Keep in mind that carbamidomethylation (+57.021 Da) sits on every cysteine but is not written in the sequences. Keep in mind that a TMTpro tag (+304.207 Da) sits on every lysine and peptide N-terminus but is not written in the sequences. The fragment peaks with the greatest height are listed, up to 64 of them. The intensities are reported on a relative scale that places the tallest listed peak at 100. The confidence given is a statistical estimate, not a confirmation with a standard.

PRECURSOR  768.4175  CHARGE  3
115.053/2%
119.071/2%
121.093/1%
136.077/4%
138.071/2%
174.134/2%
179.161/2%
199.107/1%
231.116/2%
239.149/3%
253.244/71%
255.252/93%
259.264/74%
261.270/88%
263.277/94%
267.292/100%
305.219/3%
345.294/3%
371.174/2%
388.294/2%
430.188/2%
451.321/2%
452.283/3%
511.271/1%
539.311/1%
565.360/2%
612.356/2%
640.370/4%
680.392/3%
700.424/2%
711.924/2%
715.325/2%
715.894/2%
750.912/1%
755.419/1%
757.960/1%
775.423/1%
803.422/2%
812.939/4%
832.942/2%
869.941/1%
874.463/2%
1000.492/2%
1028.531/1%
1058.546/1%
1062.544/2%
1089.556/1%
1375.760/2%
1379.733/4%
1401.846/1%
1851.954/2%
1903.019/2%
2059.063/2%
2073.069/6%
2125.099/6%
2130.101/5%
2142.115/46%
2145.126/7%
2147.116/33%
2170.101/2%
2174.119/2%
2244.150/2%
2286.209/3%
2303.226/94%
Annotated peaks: 451.321 is y1; 565.360 is y2; 680.392 is y3; 750.912 is y8(2+); 1851.954 is y11; 452.283 is b1; 539.311 is b2; 640.370 is b3; 803.422 is b4; 874.463 is b5; 869.941 is b10(2+); 2303.226 is precursor; 136.077 is Imm-Y
Possible sequences:
* FSTYASDKDDNK - strong, 90%
Modified residues: only the fixed ones
Chemical formula: C83[13C]21H162N18[15N]6O33
Error: +1.9 ppm
Intensity explained: 15%
Bonds covered: 8 of 11
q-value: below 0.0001
Measured neutral mass: 2302.231 Da
Stretches of unproven order: S6-D9

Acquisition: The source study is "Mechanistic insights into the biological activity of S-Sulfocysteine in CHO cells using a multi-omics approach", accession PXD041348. The sample analysed here came from Cricetulus griseus. Recorded for this sample: run type: fraction series; strain: CHO-K1 GS; material: cells; extract: tryptic peptides, high pH reversed-phase fraction; fraction: fraction 3. Proteolysis: trypsin. The peptides were measured on timsTOF Pro.